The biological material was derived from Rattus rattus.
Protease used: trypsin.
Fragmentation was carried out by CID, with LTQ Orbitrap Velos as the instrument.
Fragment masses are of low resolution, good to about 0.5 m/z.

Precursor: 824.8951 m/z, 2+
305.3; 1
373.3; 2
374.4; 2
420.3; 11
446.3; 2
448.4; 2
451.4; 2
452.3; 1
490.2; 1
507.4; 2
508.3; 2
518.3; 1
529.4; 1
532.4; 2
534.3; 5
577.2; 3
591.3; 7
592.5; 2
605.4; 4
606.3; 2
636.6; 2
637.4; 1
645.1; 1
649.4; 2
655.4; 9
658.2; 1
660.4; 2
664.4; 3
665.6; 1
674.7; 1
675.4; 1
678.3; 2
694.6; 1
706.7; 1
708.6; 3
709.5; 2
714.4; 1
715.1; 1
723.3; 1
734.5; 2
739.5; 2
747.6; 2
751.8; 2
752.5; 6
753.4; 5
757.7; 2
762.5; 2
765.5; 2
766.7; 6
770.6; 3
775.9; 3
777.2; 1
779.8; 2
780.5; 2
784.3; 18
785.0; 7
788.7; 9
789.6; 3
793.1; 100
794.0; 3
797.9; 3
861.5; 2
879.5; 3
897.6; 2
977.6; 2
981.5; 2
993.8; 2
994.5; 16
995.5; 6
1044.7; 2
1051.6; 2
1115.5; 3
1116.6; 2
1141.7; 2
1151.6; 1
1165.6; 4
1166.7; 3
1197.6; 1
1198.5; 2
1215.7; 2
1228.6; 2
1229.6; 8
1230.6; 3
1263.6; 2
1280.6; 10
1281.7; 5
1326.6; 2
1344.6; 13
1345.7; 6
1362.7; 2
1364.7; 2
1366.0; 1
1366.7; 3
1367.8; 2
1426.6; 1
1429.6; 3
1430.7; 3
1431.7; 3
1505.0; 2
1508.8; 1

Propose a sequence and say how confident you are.
(itraq8)-DNAC(cam)NDM(ox)GK(itraq8)
Reliability: 0.99

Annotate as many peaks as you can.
{"994.5": "b6", "420.3": "b1", "655.4": "y3", "1229.6": "y8", "995.5": "b6 isotope", "752.5": "y4-H2O", "534.3": "b2", "605.4": "b3", "1230.6": "y8 isotope", "1115.5": "y7", "770.6": "y4", "879.5": "b5", "606.3": "b3 isotope", "508.3": "y2", "1116.6": "y7 isotope"}